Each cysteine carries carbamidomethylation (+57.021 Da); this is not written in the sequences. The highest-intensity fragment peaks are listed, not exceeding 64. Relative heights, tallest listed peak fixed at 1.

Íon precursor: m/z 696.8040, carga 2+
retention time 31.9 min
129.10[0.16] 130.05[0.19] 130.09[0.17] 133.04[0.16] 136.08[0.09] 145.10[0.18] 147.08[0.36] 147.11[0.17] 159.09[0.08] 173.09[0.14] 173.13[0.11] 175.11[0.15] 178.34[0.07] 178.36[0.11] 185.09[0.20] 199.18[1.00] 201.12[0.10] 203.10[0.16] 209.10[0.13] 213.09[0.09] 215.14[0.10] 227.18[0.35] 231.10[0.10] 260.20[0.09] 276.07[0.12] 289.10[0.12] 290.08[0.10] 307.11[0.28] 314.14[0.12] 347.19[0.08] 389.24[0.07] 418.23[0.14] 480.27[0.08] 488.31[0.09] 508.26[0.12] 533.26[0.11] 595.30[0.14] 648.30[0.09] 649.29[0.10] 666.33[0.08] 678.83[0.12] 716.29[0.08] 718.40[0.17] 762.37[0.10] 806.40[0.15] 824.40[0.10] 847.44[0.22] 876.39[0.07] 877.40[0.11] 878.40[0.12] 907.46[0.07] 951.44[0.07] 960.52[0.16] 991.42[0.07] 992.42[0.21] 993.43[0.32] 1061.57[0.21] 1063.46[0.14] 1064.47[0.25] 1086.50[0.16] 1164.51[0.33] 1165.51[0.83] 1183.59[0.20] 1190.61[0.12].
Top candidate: LAWHSAGTFDCQ (confidence 99%)
Elemental formula: C61H85N17O19S
Calculated monoisotopic mass: 1391.5928 Da
Error: +0.4 ppm
Explained intensity: 20%
Protein match: L-ascorbate peroxidase 1, cytosolic (APX1, Q05431)
Ion assignments:
129.10[0.16][?] 130.05[0.19][y1-NH3] 130.09[0.17][?] 133.04[0.16][imm C(cam)] 136.08[0.09][?] 145.10[0.18][?] 147.08[0.36][y1] 147.11[0.17][?] 159.09[0.08][imm W] 173.09[0.14][?] 173.13[0.11][?] 175.11[0.15][?] 178.34[0.07][?] 178.36[0.11][?] 185.09[0.20][?] 199.18[1.00][?] 201.12[0.10][?] 203.10[0.16][?] 209.10[0.13][?] 213.09[0.09][?] 215.14[0.10][?] 227.18[0.35][?] 231.10[0.10][?] 260.20[0.09][?] 276.07[0.12][?] 289.10[0.12][y2-H2O] 290.08[0.10][y2-NH3] 307.11[0.28][y2] 314.14[0.12][?] 347.19[0.08][?] 389.24[0.07][?] 418.23[0.14][?] 480.27[0.08][a4] 488.31[0.09][?] 508.26[0.12][b4] 533.26[0.11][?] 595.30[0.14][b5] 648.30[0.09][?] 649.29[0.10][?] 666.33[0.08][b6] 678.83[0.12][?] 716.29[0.08][?] 718.40[0.17][?] 762.37[0.10][?] 806.40[0.15][b8-H2O] 824.40[0.10][b8] 847.44[0.22][?] 876.39[0.07][?] 877.40[0.11][?] 878.40[0.12][?] 907.46[0.07][?] 951.44[0.07][?] 960.52[0.16][?] 991.42[0.07][?] 992.42[0.21][?] 993.43[0.32][?] 1061.57[0.21][?] 1063.46[0.14][?] 1064.47[0.25][?] 1086.50[0.16][b10] 1164.51[0.33][?] 1165.51[0.83][?] 1183.59[0.20][?] 1190.61[0.12][?].

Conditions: The biological material was derived from Arabidopsis thaliana. Recorded for this sample: material: whole seedlings; time: 11 days old. Peptides were produced with trypsin as the protease. Mass spectrometer: Orbitrap Fusion Lumos. Fragmentation method: HCD.